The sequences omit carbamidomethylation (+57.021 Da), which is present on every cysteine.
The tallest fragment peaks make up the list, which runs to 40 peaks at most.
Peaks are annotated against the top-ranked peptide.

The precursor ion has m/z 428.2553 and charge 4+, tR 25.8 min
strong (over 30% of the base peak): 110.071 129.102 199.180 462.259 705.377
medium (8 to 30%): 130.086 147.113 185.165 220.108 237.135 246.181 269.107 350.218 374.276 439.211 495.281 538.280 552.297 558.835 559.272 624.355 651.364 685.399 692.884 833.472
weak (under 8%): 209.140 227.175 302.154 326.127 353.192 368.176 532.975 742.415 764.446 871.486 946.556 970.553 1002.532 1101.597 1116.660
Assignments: 110.071 [imm. H] | 129.102 [y1-18] | 130.086 [y1-17] | 147.113 [y1] | 199.180 [a2] | 209.140 [internal VH-28] | 227.175 [b2] | 237.135 [internal VH] | 246.181 [y2] | 269.107 [internal HM] | 302.154 [internal MGL] | 326.127 [internal HMG] | 350.218 [internal LVH] | 353.192 [y6^2] | 368.176 [internal VHM] | 374.276 [y3] | 439.211 [internal HMGL] | 462.259 [y12^3] | 495.281 [y13^3] | 532.975 [y14^3] | 558.835 [y10^2] | 624.355 [y11^2] | 651.364 [b6] | 692.884 [y12^2] | 705.377 [y6] | 742.415 [y13^2] | 764.446 [b7] | 833.472 [y7] | 946.556 [y8] | 1116.660 [y10]
Ranked matches:
- LLVHMGLLKSEDKVK	99%
Mods: none
Elemental formula: C77H136N20O21S
Theoretical neutral mass: 1708.9910 Da
Precursor mass error: +0.7 ppm
Intensity explained: 85%
Bond coverage: 12 of 14
From protein: Ran GTPase-activating protein 1 (RANGAP1, P46060)
Position in protein: 516-530
Organism: Homo sapiens
Measured neutral mass: 1708.992 Da
Order taken from the database: S10-D12

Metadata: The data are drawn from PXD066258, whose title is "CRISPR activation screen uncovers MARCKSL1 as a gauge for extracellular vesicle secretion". Sampled organism(s): Homo sapiens. The digestion used trypsin. Dissociation method: HCD.